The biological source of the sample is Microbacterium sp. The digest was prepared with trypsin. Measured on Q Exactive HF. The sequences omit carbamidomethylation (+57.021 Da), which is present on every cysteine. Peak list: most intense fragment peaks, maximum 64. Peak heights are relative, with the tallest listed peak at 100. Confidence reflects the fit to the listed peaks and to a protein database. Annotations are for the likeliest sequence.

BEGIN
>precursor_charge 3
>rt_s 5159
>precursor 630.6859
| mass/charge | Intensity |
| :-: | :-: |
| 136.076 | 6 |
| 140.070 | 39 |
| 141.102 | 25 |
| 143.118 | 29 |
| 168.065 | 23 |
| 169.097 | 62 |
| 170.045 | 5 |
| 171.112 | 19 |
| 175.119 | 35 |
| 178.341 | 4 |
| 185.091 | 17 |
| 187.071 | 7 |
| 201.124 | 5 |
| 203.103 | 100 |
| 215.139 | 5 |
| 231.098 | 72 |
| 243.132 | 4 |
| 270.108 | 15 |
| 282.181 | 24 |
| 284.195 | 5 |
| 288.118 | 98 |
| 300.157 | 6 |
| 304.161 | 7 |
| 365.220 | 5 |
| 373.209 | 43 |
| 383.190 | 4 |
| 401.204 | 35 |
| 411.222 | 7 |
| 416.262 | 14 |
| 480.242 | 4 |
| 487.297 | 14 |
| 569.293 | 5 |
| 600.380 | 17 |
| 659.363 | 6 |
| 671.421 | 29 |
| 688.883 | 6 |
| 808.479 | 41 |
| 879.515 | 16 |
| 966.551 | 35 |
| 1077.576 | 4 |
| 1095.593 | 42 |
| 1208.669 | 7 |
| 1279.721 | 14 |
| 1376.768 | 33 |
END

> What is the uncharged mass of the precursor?
That works out to 1889.036 Da: (m/z − 1.00728) × 3.

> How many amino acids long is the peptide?
19 residues in total.

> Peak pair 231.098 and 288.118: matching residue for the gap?
A gap of 57.020 fits glycine (G), residue mass 57.021.

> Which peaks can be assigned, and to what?
a2+ 203.10 | b3+ 288.12 | b2+ 231.10 | internal-PA 169.10 | a4+ 373.21 | y11+ 1095.59 | y8+ 808.48 | y10+ 966.55 | b4+ 401.20 | y1+ 175.12 | y14+ 1376.77 | y7+ 671.42 | internal-GI-CO 143.12 | internal-PA-CO 141.10 | internal-IPA 282.18 | internal-GI 171.11 | y6+ 600.38 | y9+ 879.52 | b3-H2O+ 270.11 | y4+ 416.26 | y5+ 487.30 | y13+ 1279.72 | y12+ 1208.67 | internal-PAIE 411.22 | internal-EG 187.07 | internal-EGI 300.16 | y14++ 688.88 | internal-PAIESA 569.29 | internal-GII 284.20 | internal-IE-CO 215.14 | y11-H2O+ 1077.58 | internal-IE 243.13 | b4-H2O+ 383.19

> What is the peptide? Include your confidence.
TEGIIPAIESAHALAGALR [near certain]

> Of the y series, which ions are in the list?
y1, y4, y5, y6, y7, y8, y9, y10, y11, y12, y13 and y14.